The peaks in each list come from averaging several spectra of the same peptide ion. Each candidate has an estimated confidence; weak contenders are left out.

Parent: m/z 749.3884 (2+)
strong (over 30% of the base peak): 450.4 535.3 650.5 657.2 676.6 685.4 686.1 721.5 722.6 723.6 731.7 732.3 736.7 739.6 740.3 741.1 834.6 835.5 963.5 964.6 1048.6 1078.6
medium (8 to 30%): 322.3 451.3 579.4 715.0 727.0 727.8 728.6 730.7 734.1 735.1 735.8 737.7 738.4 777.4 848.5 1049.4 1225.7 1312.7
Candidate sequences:
* GKSFDEIAAEFRK | 99%
Chemical formula: C67H104N18O21; Calculated monoisotopic mass: 1496.7623 Da; Backbone bonds with an ion: 10 of 12; From protein: Solute carrier family 2, facilitated glucose transporter member 2 (Slc2a2, P12336)
Ions assigned: 450.4 (y3) | 451.3 (y3 13C) | 535.3 (b5) | 579.4 (y4) | 650.5 (y5) | 657.2 (y11^2) | 676.6 (b12^2) | 721.5 (y6) | 722.6 (y6 13C) | 740.3 (parent-18^2) | 777.4 (b7) | 834.6 (y7) | 848.5 (b8) | 963.5 (y8) | 964.6 (y8 13C) | 1048.6 (b10) | 1049.4 (b10 13C) | 1078.6 (y9) | 1225.7 (y10) | 1312.7 (y11)

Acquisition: Source organism: Rattus norvegicus. Fragmentation: CID. Expect fragment mass errors of up to 0.5 m/z.